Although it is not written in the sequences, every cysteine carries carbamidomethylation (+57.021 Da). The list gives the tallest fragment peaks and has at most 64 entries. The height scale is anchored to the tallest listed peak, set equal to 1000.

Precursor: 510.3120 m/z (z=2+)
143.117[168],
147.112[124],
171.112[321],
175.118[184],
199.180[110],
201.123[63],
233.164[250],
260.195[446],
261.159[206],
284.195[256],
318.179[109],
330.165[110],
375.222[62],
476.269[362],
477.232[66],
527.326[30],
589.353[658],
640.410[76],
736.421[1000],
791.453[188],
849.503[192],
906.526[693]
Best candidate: LGLFLTDLK (confident, 99%)
Theoretical neutral mass: 1018.6063 Da
Precursor mass error: +3.1 ppm
Matched intensity: 89%
Bond coverage: 8 of 8
Fragment matches:
143.117[168] = a2,
147.112[124] = y1,
171.112[321] = b2,
175.118[184] = none,
199.180[110] = none,
201.123[63] = none,
233.164[250] = internal LF-CO,
260.195[446] = y2,
261.159[206] = internal LF,
284.195[256] = b3,
318.179[109] = internal GLF,
330.165[110] = internal LTD,
375.222[62] = y3,
476.269[362] = y4,
477.232[66] = internal FLTD,
527.326[30] = none,
589.353[658] = y5,
640.410[76] = none,
736.421[1000] = y6,
791.453[188] = none,
849.503[192] = y7,
906.526[693] = y8

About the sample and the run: The digesting enzyme was trypsin. Spectrometer: Q Exactive HF.